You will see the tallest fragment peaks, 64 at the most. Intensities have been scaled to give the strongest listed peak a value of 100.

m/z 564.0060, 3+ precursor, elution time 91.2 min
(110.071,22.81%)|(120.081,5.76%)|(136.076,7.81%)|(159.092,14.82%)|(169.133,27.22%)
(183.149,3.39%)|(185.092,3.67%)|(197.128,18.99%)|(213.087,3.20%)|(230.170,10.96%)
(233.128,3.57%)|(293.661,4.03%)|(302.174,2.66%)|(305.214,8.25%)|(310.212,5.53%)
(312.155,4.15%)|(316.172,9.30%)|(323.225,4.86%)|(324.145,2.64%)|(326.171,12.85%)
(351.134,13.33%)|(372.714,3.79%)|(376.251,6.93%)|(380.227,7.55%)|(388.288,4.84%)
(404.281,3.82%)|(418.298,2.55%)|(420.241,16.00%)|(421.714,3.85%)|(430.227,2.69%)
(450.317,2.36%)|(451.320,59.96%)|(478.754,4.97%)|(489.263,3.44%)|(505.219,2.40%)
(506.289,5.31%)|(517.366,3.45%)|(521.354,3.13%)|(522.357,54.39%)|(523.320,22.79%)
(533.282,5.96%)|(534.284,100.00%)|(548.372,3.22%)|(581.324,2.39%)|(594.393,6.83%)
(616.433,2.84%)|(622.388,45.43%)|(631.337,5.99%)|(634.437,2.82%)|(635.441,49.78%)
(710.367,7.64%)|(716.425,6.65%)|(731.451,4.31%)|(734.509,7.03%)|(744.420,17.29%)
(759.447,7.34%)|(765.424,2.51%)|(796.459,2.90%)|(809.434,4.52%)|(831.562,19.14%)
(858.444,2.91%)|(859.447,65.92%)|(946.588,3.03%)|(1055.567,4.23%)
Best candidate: [TMTpro]-DNPLDPVLAK[TMTpro] (0.99)
Modified residues: a TMTpro tag on the N-terminus and a TMTpro tag on K10
Share of listed intensity explained: 64%
Backbone bonds with an ion: 9 of 9
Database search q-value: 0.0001
Protein match: Leucine-rich repeat-containing protein 59 (Lrrc59, Q922Q8)
Residues: 117-126
Taxon: Mus musculus
Ion assignments:
(110.071,22.81%) ?|(120.081,5.76%) ?|(136.076,7.81%) ?|(159.092,14.82%) ?|(169.133,27.22%) internal PV-CO
(183.149,3.39%) ?|(185.092,3.67%) internal DP-CO|(197.128,18.99%) internal PV|(213.087,3.20%) internal DP|(230.170,10.96%) ?
(233.128,3.57%) ?|(293.661,4.03%) ?|(302.174,2.66%) ?|(305.214,8.25%) whole tag|(310.212,5.53%) internal PVL
(312.155,4.15%) internal DPV|(316.172,9.30%) ?|(323.225,4.86%) ?|(324.145,2.64%) ?|(326.171,12.85%) internal PLD
(351.134,13.33%) ?|(372.714,3.79%) ?|(376.251,6.93%) ?|(380.227,7.55%) ?|(388.288,4.84%) ?
(404.281,3.82%) ?|(418.298,2.55%) ?|(420.241,16.00%) b1|(421.714,3.85%) ?|(430.227,2.69%) ?
(450.317,2.36%) ?|(451.320,59.96%) y1|(478.754,4.97%) ?|(489.263,3.44%) ?|(505.219,2.40%) ?
(506.289,5.31%) a2|(517.366,3.45%) ?|(521.354,3.13%) ?|(522.357,54.39%) y2|(523.320,22.79%) ?
(533.282,5.96%) ?|(534.284,100.00%) b2|(548.372,3.22%) ?|(581.324,2.39%) ?|(594.393,6.83%) ?
(616.433,2.84%) ?|(622.388,45.43%) ?|(631.337,5.99%) b3|(634.437,2.82%) ?|(635.441,49.78%) y3
(710.367,7.64%) ?|(716.425,6.65%) a4|(731.451,4.31%) ?|(734.509,7.03%) y4|(744.420,17.29%) b4
(759.447,7.34%) ?|(765.424,2.51%) ?|(796.459,2.90%) ?|(809.434,4.52%) ?|(831.562,19.14%) y5
(858.444,2.91%) ?|(859.447,65.92%) b5|(946.588,3.03%) y6|(1055.567,4.23%) b7

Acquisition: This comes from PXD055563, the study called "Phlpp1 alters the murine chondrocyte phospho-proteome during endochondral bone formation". The sample is from Mus musculus. For digestion, trypsin was used. The data come from Orbitrap Fusion Lumos.